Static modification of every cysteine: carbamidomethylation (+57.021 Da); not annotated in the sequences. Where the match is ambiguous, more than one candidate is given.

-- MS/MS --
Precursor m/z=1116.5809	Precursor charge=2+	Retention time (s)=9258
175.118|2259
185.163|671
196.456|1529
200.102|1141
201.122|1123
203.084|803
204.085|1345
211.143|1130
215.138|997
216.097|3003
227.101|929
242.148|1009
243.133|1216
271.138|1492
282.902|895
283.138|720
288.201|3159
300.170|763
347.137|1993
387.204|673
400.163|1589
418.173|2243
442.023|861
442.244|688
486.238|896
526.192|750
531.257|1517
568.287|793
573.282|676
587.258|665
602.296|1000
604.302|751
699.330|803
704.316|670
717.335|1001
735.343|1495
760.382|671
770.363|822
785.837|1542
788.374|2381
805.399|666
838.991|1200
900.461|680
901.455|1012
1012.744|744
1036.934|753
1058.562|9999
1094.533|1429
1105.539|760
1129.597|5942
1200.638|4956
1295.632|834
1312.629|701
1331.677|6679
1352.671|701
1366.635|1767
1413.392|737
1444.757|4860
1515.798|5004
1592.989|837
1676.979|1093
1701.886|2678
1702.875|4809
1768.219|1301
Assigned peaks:
ion	m/z
y1	175.118
int MA	203.084
int PL	211.143
b2	216.097
y2	288.201
int LW	300.170
b3	347.137
int AIMA	387.204
b4-H2O	400.163
b4	418.173
int ALWA	442.244
b5	531.257
y5	604.302
b6-H2O	699.330
b6	717.335
y6	735.343
a7	760.382
b7-H2O	770.363
b7	788.374
b8	901.455
y9	1058.562
y10	1129.597
y11	1200.638
y12	1331.677
y13	1444.757
y14	1515.798
y15	1701.886
y15 isotope	1702.875
Proposed peptide: SQMALWAIMAAPLIMSNDLR
P(correct): 45%
Lower-ranked matches: SQMALWAIMAAPLLMSNDLR 45%
Neutral mass: 2231.147 Da

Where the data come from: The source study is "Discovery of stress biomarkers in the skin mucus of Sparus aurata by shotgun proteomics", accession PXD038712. This sample is of Sparus aurata origin. The sample: material: skin mucus; treatment: hypoxia. The peptides come from proteins digested with trypsin. Which instrument? Q Exactive.